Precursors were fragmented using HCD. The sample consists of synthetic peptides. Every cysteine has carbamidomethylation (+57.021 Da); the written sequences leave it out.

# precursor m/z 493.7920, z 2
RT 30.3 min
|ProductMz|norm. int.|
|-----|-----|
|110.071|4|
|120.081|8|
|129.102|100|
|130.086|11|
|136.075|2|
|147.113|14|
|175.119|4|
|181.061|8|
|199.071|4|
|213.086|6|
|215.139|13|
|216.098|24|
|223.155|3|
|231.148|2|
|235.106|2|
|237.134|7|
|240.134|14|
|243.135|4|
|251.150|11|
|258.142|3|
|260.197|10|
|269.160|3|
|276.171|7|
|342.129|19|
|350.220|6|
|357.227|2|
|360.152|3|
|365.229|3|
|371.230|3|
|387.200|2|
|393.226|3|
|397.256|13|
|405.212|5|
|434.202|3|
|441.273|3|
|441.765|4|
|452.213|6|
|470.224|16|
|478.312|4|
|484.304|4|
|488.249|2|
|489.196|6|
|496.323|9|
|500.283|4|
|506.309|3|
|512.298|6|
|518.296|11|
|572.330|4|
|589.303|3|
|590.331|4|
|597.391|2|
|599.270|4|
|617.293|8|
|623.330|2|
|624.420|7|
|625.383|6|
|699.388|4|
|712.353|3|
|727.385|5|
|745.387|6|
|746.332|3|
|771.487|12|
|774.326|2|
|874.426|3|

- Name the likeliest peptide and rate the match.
  SQFKVHLK
How sure: 99%

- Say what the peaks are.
  imm. H at 110.071 | imm. F at 120.081 | y1-H2O at 129.102 | y1-NH3 at 130.086 | y1 at 147.113 | b2-NH3 at 199.071 | b2 at 216.098 | y2 at 260.197 | internal VHL at 350.220 | internal KVH at 365.229 | y3 at 397.256 | y7-NH3 2+ at 441.765 | y4-H2O at 478.312 | y4 at 496.323 | internal FKVH at 512.298 | b5 at 590.331 | y5 at 624.420 | a6 at 699.388 | b6 at 727.385 | y6 at 771.487

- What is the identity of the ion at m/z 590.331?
  Ion b5 is the peak at m/z 590.331: the first 5 residues (SQFKV), charge 1+.

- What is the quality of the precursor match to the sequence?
  The error is -1.5 ppm, given a calculated m/z of 493.7927.

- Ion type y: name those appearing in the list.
  y1, y2, y3, y4, y5 and y6.